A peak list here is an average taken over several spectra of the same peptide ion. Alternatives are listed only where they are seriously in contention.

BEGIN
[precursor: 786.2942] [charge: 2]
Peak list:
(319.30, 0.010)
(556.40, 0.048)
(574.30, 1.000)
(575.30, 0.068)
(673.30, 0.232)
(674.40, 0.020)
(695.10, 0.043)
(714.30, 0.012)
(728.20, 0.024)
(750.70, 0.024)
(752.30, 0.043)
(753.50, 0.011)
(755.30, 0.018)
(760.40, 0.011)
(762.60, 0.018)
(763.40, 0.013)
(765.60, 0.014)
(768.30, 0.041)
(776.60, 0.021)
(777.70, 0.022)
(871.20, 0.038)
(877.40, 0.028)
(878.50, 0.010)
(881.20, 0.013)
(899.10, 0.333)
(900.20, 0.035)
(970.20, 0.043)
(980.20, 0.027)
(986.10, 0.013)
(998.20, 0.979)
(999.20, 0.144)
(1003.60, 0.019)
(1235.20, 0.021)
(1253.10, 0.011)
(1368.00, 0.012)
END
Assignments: 574.30: y6; 673.30: y7 +V; 877.40: y9 +GF; 695.10: b5; 752.30: b6 +G; 899.10: b7 +F; 998.20: b8 +V; 556.40: y6-H2O; 881.20: b7-H2O; 980.20: b8-H2O; 1235.20: b11-H2O; 871.20: a7; 970.20: a8; 575.30: y6 13C; 674.40: y7 13C; 878.50: y9 13C; 900.20: b7 13C; 999.20: b8 13C
First choice: C(+39.99)EC(+57.02)DM(+15.99)GFVPSADGK 99%
Monoisotopic mass: 1570.5738 Da
Explained intensity: 91%

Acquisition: The sample was prepared from Rattus norvegicus. Precursor fragmentation: CID. Fragment tolerance: 0.5 m/z.